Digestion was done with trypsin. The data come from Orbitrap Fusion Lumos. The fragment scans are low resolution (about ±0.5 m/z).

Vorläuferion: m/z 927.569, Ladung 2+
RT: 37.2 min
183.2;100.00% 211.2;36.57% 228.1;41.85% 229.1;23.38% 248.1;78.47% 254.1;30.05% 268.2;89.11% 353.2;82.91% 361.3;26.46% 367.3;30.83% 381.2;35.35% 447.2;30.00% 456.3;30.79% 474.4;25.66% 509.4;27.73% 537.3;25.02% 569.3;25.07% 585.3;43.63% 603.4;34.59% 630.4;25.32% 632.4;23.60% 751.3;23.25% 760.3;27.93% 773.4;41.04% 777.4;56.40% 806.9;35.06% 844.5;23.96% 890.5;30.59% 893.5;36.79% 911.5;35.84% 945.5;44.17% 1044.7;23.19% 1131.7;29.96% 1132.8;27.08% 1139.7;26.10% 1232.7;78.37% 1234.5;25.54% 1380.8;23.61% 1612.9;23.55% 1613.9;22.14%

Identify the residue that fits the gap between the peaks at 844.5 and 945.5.
With a residue mass of 101.0, threonine (T) matches the gap of 101.0.

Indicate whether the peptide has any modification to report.
None to report.

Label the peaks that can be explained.
248.1 y2, 361.3 y3, 474.4 y4, 603.4 y5, 773.4 y7, 844.5 y8, 945.5 y9, 1044.7 y10, 1131.7 y11, 1232.7 y12, 1612.9 y16, 806.9 y16^2, 509.4 b5, 1380.8 b14, 585.3 y5-H2O, 1132.8 y11+i, 1613.9 y16+i

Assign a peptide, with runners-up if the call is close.
IKPLGLTSVTAAVELITK
How sure: 0.99